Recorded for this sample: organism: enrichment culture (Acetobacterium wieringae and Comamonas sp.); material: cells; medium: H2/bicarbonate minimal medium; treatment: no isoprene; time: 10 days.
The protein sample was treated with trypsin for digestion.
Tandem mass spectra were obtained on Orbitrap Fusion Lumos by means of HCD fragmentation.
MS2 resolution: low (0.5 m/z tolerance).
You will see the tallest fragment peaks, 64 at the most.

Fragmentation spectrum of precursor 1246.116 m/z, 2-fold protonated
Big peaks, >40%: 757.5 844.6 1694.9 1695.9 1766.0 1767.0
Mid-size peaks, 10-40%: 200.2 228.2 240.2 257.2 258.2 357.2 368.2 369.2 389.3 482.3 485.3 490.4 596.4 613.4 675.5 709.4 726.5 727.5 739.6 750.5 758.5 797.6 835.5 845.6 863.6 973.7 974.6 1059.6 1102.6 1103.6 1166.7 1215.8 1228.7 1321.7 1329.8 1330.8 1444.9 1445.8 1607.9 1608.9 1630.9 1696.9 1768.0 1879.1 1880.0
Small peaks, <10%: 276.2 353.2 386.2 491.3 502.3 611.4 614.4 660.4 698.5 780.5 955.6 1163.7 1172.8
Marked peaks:
mz,ion
200.2,a2
228.2,b2
258.2,y2-H2O
276.2,y2
357.2,b3
389.3,y3
485.3,b4
490.4,y4
491.3,y4 isotope
596.4,b5-NH3
613.4,b5
614.4,b5 isotope
660.4,y6
698.5,a6
709.4,b6-NH3
726.5,b6
727.5,b6 isotope
739.6,y7-H2O
757.5,y7
758.5,y7 isotope
780.5,b7-NH3
797.6,b7
844.6,y8
845.6,y8 isotope
955.6,y9-H2O
973.7,y9
974.6,y9 isotope
1102.6,y10
1103.6,y10 isotope
1215.8,y11
1329.8,y12
1330.8,y12 isotope
1444.9,y13
1445.8,y13 isotope
1607.9,y14
1608.9,y14 isotope
1630.9,b14-NH3
1694.9,y15
1695.9,y15 isotope
1766.0,y16
1767.0,y16 isotope
1879.1,y17
1880.0,y17 isotope
Peptide call: NLEQQLASYDNLEESPGLTIEK
How sure: 0.99
Mods: none
Observed mass: 2490.217 Da
Order not shown by the fragments: N1-L2, G17-L18, E21-K22